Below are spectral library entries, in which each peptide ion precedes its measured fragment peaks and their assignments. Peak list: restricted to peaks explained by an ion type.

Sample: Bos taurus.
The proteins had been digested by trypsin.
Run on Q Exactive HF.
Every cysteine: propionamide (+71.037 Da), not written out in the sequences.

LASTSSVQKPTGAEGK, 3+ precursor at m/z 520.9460
129.103;42 = y1-H2O
147.113;17 = y1
157.134;81 = a2
185.129;55 = b2
204.134;24 = y2
254.151;17 = b3-H2O
551.295;13 = y11++
594.810;20 = y12++
659.336;50 = y7
688.855;100 = y14++
724.376;43 = y15++
787.428;21 = y8
898.465;13 = y9-NH3
915.492;14 = y9
Confidence in the match: very strong, 99%